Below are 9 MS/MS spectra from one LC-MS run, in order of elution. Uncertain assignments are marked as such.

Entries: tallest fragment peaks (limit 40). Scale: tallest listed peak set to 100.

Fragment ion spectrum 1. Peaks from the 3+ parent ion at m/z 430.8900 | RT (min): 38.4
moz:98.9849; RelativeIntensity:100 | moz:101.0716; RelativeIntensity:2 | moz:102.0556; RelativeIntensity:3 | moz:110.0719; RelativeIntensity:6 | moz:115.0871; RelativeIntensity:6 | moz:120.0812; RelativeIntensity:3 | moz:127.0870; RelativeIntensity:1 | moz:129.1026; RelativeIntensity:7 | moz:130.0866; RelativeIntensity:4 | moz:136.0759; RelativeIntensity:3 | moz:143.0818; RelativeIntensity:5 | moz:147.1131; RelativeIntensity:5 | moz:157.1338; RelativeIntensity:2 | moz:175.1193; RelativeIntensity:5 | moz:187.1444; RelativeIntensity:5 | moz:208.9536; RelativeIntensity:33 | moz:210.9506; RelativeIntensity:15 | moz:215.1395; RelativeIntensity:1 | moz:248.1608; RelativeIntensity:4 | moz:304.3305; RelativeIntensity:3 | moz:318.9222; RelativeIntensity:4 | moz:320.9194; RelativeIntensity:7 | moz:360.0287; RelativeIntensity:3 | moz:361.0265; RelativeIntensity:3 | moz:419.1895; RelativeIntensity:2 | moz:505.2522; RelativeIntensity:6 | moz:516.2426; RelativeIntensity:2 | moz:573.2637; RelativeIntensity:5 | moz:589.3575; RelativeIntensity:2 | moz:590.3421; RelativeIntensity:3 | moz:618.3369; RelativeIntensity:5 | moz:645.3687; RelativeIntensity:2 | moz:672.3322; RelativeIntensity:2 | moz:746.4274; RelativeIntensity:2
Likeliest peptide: RYQGLVGPEDR via the M+1 peak (fairly confident)
Bonds covered: 6 of 10
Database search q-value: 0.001
Order not shown by the fragments: R1-G4, E9-D10
Identified fragments: 101.0716 = imm. Q; 102.0556 = imm. E; 136.0759 = imm. Y; 175.1193 = y1; 419.1895 = y3; 505.2522 = b4; 516.2426 = y4; 573.2637 = y5; 590.3421 = a5; 618.3369 = b5; 672.3322 = y6

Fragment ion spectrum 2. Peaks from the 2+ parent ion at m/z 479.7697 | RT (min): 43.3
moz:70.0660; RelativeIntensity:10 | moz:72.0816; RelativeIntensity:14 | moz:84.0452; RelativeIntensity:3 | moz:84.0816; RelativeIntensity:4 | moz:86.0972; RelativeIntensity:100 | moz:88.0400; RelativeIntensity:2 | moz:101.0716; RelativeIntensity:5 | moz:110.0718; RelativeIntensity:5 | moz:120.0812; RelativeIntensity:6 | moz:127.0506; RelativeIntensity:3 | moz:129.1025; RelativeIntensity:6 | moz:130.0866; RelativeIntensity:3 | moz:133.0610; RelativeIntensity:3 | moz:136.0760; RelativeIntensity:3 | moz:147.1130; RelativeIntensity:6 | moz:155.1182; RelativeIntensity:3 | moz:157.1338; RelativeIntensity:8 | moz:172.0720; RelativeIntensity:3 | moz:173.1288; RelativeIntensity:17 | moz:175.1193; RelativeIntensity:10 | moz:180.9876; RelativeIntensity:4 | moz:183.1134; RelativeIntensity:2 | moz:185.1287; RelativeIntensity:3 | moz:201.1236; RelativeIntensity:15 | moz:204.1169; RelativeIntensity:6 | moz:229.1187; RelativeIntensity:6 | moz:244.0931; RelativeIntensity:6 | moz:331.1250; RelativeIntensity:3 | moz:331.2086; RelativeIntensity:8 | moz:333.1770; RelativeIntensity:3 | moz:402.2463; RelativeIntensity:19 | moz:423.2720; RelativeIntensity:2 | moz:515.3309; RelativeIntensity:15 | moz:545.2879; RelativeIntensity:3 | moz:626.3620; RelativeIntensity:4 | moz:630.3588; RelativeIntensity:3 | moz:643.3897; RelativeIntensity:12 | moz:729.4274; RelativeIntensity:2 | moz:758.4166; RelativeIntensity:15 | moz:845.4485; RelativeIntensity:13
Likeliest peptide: LSDQLAGVR (confident)
Bonds covered: 7 of 8
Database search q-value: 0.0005
Order not shown by the fragments: G7-V8
Identified fragments: 72.0816 = imm. V; 84.0452 = imm. Q-NH3; 86.0972 = imm. L/I; 88.0400 = imm. D; 101.0716 = imm. Q; 157.1338 = internal-LA-CO; 173.1288 = a2; 175.1193 = y1; 183.1134 = b2-H2O; 185.1287 = internal-LA; 201.1236 = b2; 244.0931 = internal-DQ; 331.1250 = internal-SDQ; 331.2086 = y3; 402.2463 = y4; 515.3309 = y5; 626.3620 = y6-NH3; 643.3897 = y6; 758.4166 = y7; 845.4485 = y8

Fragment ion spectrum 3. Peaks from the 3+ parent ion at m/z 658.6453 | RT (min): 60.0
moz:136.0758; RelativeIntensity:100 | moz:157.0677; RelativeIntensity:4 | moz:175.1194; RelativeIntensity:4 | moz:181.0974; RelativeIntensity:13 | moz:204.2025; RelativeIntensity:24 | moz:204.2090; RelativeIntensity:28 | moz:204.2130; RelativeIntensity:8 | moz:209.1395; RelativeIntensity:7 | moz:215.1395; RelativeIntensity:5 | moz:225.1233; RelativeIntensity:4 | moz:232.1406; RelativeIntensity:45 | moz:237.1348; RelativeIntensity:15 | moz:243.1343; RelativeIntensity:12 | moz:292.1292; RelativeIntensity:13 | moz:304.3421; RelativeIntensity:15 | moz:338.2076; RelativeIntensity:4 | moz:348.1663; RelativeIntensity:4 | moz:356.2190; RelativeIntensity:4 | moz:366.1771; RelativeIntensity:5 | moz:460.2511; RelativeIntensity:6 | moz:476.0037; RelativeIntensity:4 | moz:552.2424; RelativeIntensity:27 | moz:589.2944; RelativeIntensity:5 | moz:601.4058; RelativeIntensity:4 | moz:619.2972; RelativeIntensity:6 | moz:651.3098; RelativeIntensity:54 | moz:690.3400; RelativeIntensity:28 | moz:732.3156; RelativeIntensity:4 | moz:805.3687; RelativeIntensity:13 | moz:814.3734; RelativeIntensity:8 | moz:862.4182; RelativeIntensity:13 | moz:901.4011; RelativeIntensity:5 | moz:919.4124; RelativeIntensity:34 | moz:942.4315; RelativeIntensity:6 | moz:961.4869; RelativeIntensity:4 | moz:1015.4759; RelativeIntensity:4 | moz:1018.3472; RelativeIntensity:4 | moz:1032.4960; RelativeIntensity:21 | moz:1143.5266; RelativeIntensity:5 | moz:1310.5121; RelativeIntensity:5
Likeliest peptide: unknown

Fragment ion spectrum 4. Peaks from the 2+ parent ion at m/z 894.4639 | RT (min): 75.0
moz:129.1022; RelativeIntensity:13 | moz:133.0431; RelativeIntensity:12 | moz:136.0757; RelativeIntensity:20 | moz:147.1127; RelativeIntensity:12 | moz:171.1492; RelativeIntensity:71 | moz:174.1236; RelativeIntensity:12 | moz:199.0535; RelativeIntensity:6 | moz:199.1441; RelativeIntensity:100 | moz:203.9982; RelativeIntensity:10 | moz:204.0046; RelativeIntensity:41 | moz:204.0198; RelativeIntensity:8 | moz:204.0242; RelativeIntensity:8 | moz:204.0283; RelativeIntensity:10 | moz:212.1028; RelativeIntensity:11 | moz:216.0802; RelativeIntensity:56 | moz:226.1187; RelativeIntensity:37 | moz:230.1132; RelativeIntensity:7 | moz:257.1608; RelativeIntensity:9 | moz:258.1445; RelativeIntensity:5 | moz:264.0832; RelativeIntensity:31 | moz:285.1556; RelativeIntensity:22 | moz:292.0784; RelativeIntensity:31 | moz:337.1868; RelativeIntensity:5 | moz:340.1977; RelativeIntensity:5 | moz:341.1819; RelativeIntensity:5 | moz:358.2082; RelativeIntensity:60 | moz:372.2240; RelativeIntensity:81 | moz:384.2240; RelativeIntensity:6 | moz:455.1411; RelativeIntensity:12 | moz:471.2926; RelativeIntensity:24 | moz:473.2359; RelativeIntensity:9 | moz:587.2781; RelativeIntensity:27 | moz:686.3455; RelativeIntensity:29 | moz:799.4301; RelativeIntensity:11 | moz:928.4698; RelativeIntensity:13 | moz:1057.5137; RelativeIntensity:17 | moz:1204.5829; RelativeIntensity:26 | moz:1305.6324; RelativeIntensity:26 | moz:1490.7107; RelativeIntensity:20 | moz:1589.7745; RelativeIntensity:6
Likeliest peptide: no peptide assigned

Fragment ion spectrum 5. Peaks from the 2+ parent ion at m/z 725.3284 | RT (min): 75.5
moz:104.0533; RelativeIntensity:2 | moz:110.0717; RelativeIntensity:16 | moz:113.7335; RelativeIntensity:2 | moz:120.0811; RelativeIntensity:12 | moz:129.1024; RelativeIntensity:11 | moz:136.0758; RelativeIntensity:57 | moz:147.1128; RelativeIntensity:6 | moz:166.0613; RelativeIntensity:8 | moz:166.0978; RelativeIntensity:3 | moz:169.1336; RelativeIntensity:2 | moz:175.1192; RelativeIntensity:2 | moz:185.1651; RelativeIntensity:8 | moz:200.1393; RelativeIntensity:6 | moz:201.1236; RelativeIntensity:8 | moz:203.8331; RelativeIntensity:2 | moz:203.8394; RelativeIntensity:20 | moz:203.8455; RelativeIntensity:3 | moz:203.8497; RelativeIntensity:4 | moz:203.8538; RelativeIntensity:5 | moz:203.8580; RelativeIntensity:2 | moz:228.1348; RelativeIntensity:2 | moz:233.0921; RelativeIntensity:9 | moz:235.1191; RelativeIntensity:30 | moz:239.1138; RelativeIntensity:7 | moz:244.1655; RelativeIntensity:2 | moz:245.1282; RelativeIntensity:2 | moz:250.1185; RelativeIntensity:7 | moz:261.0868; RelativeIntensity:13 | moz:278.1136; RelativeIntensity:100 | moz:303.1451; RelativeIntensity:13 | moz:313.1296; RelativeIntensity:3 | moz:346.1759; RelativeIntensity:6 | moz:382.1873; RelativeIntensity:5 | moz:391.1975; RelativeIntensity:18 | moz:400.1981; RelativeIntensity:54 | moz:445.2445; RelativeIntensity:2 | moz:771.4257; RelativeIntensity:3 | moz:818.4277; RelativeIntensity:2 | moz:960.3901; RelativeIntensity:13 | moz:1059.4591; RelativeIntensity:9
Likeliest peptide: YNIVGC(+57.02)EDVPHF (fairly confident)
Bonds covered: 5 of 11
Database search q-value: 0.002
Order not shown by the fragments: Y1-N2, G5-V9, H11-F12
Identified fragments: 110.0717 = imm. H; 120.0811 = imm. F; 136.0758 = imm. Y; 200.1393 = internal-NI-CO; 228.1348 = internal-NI; 235.1191 = internal-PH; 250.1185 = a2; 261.0868 = b2-NH3; 278.1136 = b2; 303.1451 = y2; 382.1873 = y3-H2O; 391.1975 = b3; 400.1981 = y3; 960.3901 = y8; 1059.4591 = y9

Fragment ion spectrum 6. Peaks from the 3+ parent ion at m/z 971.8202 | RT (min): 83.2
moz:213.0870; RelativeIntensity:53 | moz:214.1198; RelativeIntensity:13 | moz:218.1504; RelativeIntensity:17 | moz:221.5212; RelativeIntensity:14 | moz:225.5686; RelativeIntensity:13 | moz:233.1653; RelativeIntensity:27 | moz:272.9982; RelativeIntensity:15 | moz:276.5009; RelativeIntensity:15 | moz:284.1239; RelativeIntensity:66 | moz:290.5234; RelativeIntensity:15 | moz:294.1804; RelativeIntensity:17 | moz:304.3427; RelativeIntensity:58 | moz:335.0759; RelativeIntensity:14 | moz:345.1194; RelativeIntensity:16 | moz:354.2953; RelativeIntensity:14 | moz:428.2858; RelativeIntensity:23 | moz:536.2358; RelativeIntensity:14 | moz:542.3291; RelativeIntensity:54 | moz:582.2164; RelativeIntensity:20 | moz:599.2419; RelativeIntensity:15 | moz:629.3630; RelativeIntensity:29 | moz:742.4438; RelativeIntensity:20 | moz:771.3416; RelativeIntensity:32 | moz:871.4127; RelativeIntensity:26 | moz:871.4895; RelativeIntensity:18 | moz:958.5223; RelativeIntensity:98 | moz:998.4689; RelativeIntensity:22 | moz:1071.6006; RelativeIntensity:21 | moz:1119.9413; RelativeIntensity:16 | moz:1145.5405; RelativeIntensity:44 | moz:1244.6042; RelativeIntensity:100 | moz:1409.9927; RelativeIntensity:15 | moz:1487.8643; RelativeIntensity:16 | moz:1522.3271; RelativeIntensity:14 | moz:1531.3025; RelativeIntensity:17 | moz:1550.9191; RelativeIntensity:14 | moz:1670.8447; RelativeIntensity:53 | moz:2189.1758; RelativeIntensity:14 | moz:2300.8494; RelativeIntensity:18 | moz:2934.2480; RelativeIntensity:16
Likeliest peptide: FLNN(+0.98)GHSVQFVPDASNNLSELSGGPLAK (leaning); alternatively FLN(+0.98)NGHSVQFVPDASNNLSELSGGPLAK (doubtful)
Identified fragments (first sequence): 213.0870 = internal-PD; 218.1504 = y2; 233.1653 = a2; 284.1239 = internal-PDA; 428.2858 = y4; 542.3291 = y6; 599.2419 = internal-PDASNN; 629.3630 = y7; 742.4438 = y8; 771.3416 = b7; 871.4895 = y9; 958.5223 = y10; 998.4689 = b9; 1071.6006 = y11; 1145.5405 = b10; 1244.6042 = b11

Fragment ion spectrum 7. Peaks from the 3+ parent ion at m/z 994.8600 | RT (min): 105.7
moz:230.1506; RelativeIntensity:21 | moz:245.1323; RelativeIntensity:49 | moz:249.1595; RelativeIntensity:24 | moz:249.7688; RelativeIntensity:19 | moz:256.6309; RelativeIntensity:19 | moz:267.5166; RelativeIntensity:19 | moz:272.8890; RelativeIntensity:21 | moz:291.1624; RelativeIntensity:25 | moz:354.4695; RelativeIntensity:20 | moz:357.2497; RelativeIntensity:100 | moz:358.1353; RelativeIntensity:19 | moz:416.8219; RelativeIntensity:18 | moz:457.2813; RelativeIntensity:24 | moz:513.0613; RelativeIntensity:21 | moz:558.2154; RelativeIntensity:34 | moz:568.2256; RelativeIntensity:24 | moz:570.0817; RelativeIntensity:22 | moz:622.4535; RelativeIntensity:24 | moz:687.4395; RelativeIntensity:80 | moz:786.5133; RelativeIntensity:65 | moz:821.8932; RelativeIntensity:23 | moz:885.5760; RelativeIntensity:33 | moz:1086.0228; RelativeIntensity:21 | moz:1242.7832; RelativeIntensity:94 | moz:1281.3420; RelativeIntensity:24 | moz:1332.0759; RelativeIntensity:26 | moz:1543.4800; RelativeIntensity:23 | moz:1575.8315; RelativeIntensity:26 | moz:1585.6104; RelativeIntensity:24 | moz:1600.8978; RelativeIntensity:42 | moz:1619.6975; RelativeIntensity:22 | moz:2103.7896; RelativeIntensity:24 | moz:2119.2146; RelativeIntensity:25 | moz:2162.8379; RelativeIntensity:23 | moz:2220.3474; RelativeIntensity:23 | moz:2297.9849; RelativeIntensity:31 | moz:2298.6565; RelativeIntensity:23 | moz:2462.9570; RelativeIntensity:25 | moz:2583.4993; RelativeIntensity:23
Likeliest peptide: LMYC(+57.02)LWTTIAQDQDPFIVVTTKPLK via the M+1 peak (fairly confident)
Bonds covered: 8 of 24
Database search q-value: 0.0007
Order not shown by the fragments: L1-M2, Y3-C4, L5-Q11, D12-D14, P15-I17, T20-K22, P23-K25
Identified fragments: 230.1506 = internal-TK; 245.1323 = b2; 357.2497 = y3; 457.2813 = internal-PFIV; 568.2256 = b4; 687.4395 = y6; 786.5133 = y7; 885.5760 = y8; 1242.7832 = y11; 1600.8978 = y14

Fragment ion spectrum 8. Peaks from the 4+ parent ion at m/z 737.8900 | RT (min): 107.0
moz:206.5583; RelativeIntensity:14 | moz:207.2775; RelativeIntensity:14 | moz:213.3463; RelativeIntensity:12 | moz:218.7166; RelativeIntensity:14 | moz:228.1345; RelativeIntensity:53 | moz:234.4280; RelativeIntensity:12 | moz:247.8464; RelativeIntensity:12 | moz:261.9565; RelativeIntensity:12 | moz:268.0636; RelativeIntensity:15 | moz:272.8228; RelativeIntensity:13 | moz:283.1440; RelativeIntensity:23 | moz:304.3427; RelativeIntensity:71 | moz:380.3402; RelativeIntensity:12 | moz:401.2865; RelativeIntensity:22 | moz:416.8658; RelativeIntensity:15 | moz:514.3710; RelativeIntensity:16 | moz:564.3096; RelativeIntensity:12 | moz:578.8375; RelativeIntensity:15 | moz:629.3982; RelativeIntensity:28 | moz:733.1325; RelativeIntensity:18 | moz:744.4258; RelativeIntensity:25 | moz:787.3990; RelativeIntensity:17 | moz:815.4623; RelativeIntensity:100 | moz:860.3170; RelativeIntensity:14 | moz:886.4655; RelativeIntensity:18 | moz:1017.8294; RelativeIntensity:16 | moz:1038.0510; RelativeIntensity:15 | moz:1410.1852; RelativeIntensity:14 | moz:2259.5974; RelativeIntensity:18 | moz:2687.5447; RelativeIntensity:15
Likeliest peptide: SPDLFQVVQLEGPPAGVGN(+0.98)QVADDILIR (leaning); alternatively SPDLFQVVQLEGPPAGVGNQ(+0.98)VADDILIR (doubtful)
Identified fragments (first sequence): 228.1345 = internal-AGV; 401.2865 = y3; 514.3710 = y4; 629.3982 = y5; 744.4258 = y6; 787.3990 = b7; 815.4623 = y7; 886.4655 = b8

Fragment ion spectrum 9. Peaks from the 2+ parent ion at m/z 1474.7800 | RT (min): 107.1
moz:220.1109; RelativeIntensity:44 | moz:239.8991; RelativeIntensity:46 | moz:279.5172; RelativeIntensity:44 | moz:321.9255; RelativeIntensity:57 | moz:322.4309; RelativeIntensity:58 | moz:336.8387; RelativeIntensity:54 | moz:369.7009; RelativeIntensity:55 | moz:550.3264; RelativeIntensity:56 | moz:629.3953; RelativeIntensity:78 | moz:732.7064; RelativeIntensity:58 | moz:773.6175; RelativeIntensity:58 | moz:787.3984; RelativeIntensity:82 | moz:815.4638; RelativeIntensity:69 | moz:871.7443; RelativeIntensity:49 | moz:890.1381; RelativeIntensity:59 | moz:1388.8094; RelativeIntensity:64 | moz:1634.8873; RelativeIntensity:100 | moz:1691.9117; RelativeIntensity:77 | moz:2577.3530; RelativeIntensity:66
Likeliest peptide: SPDLFQVVQLEGPPAGVGNQVADDILIR via the M+1 peak (tentative)
Identified fragments: 629.3953 = y5; 787.3984 = b7; 815.4638 = y7; 1634.8873 = y16; 1691.9117 = y17

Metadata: Proteolysis was carried out with trypsin. Instrument of acquisition: Q Exactive.